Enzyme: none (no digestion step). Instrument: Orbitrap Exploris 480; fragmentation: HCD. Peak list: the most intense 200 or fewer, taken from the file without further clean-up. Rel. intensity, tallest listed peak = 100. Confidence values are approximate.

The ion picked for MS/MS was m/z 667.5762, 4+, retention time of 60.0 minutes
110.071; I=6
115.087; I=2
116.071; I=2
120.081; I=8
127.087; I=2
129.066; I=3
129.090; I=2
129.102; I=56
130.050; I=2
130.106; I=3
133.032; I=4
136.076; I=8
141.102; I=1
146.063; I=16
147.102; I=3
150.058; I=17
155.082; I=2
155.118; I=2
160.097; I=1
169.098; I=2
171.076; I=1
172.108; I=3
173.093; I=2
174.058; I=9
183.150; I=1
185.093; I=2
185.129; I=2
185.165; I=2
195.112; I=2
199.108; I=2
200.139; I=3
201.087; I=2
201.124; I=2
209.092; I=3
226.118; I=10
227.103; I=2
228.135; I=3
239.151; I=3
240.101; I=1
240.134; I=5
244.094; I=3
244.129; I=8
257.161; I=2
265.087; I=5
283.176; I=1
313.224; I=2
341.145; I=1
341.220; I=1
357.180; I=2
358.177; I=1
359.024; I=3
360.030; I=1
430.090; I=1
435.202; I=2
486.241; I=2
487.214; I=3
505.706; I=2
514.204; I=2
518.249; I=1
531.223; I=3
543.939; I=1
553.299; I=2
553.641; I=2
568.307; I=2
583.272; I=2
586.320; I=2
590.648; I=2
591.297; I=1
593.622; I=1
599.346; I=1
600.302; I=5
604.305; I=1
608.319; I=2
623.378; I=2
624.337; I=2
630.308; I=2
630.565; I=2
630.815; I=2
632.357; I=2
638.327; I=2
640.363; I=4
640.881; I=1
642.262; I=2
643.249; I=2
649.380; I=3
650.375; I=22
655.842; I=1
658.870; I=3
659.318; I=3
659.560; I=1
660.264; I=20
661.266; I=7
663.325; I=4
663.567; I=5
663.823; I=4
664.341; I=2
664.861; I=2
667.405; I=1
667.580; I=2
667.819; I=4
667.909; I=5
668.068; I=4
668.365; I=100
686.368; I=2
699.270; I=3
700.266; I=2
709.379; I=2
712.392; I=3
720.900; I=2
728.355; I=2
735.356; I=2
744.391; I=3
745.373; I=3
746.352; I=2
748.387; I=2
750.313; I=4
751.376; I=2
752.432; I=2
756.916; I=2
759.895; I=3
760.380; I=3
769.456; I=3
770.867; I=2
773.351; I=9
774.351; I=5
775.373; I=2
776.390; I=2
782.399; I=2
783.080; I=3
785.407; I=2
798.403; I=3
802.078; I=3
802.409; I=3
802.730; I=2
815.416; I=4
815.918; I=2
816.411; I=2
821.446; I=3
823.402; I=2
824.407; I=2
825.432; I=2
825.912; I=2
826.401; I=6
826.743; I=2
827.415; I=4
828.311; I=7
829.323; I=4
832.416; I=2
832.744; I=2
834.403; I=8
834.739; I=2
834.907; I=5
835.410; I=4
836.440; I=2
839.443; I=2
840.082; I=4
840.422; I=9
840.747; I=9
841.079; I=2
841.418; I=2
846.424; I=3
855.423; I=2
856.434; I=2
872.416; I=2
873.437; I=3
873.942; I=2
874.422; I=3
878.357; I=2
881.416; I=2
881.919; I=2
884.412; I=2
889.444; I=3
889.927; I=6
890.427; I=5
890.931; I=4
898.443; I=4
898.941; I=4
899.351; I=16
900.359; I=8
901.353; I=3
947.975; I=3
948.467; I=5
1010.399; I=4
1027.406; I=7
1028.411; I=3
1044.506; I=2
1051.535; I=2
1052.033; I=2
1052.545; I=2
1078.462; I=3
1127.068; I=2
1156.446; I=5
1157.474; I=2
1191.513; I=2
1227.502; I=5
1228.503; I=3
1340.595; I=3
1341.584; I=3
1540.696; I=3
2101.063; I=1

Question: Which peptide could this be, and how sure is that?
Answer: {"[Acetyl]-MDKNELVQKAKLAEQAERYDDM": "99%"}

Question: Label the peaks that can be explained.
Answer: 150.058 y1, 265.087 y2, 699.270 y5, 828.311 y6, 899.351 y7, 1027.406 y8, 514.204 y8 2+, 1156.446 y9, 1227.502 y10, 1340.595 y11, 834.403 y14 2+, 898.443 y15 2+, 947.975 y16 2+, 174.058 b1, 209.092 b3 2+, 531.223 b4, 660.264 b5, 773.351 b6, 872.416 b7, 600.302 b10 2+, 720.900 b12 2+, 840.082 b21 3+, 1010.399 y8-NH3, 505.706 y8-NH3 2+, 889.444 y15-H2O 2+, 889.927 y15-NH3 2+, 642.262 b5-H2O, 643.249 b5-NH3, 591.297 b10-H2O 2+, 655.842 b11-NH3 2+, 712.392 b12-NH3 2+, 146.063 a1, 663.325 prec-NH3 4+, 313.224 internal-AKL, 341.220 internal-LVQ, 357.180 internal-NEL, 487.214 internal-DKNE, 136.076 imm. Y, 661.266 b5 M+1, 774.351 b6 M+1, 834.907 y14 2+ M+1, 835.410 y14 2+ M+2, 840.422 b21 3+ M+1, 890.427 y15-NH3 2+ M+1, 890.931 y15-NH3 2+ M+2, 898.941 y15 2+ M+1, 900.359 y7 M+1, 1028.411 y8 M+1, 1228.503 y10 M+1